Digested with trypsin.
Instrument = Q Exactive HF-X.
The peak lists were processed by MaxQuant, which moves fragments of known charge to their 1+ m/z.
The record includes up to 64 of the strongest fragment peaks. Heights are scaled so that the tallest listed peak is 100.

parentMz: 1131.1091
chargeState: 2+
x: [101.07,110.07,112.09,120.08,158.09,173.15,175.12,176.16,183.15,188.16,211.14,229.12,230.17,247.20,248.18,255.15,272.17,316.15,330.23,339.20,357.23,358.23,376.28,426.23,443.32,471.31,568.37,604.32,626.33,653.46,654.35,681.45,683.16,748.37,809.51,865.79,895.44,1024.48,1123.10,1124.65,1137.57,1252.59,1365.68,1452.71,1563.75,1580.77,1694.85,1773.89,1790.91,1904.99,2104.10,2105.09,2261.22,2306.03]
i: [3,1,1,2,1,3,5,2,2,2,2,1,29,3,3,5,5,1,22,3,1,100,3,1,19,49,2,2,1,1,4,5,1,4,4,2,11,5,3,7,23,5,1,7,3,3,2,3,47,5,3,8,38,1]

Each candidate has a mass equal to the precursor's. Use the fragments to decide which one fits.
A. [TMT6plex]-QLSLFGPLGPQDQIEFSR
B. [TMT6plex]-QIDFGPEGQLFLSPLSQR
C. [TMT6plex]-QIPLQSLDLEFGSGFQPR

(C)

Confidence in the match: high
Peaks accounted for: {"101.07": "imm. Q", "112.09": "imm. R-NH3", "120.08": "imm. F", "158.09": "y1-NH3", "175.12": "y1", "183.15": "int. IP-CO", "211.14": "int. IP", "229.12": "int. LD", "230.17": "intact tag", "255.15": "y2-NH3", "272.17": "y2", "316.15": "int. SLD", "330.23": "a1", "339.20": "int. PLQ", "358.23": "b1", "426.23": "int. PLQS", "443.32": "a2", "471.31": "b2", "568.37": "b3", "604.32": "y5", "653.46": "a4", "654.35": "int. PLQSLD", "681.45": "b4", "748.37": "y7", "809.51": "b5", "895.44": "y8", "1024.48": "y9", "1124.65": "b8", "1137.57": "y10", "1252.59": "y11", "1365.68": "y12", "1452.71": "y13", "1563.75": "y14-NH3", "1580.77": "y14", "1773.89": "y16-NH3", "1790.91": "y16", "2261.22": "precursor"}